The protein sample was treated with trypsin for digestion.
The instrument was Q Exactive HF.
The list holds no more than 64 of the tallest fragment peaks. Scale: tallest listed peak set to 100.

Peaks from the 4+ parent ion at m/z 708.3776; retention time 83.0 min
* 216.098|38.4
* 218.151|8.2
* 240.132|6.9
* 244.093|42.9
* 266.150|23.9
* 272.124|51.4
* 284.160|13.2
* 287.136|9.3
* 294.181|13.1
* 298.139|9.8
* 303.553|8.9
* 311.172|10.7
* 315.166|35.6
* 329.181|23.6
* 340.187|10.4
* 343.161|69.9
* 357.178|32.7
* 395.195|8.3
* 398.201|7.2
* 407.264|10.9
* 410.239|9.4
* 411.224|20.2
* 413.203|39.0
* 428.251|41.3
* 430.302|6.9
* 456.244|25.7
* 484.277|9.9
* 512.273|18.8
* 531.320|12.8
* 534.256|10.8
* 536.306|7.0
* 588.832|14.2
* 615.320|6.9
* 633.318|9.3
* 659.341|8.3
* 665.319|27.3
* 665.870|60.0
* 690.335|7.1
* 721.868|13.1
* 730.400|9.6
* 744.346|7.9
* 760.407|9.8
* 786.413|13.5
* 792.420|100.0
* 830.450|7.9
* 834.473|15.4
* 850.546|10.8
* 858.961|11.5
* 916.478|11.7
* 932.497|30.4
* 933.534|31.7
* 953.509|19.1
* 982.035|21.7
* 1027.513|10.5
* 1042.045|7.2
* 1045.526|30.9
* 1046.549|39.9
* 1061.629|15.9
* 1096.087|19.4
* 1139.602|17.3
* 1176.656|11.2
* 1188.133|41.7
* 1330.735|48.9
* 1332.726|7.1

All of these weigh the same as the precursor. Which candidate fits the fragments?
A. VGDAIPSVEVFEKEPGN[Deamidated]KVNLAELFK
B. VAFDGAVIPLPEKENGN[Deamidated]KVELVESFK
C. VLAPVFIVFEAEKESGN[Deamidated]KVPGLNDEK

VGDAIPSVEVFEKEPGN[Deamidated]KVNLAELFK, listed as A. Looking at matched b and y ions, we get 24 for A, 1 for B and 3 for C.

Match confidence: 0.99
Marked peaks: 294.181 [y2 +FK], 407.264 [y3 +L], 536.306 [y4 +E], 834.473 [y7 +NLA], 933.534 [y8 +V], 1061.629 [y9 +K], 531.320 [y9(2+)], 1176.656 [y10 +N[Deamidated]], 588.832 [y10(2+)], 1330.735 [y12 +PG], 665.870 [y12(2+)], 730.400 [y13(2+) +E], 858.961 [y15(2+) +EK], 932.497 [y16(2+) +F], 982.035 [y17(2+) +V], 1046.549 [y18(2+) +E], 1096.087 [y19(2+) +V], 1139.602 [y20(2+) +S], 1188.133 [y21(2+) +P], 792.420 [y21(3+)], 272.124 [b3 +VGD], 343.161 [b4 +A], 456.244 [b5 +I], 633.318 [b18(3+)], 721.868 [y13-NH3(2+)], 315.166 [a4], 428.251 [a5], 244.093 [int GDA], 266.150 [int PSV-H2O], 284.160 [int PSV], 357.178 [int GDAI], 398.201 [int PGN[Deamidated]K], 413.203 [int PSVE], 512.273 [int PSVEV], 534.256 [int FEKE], 659.341 [int PSVEVF]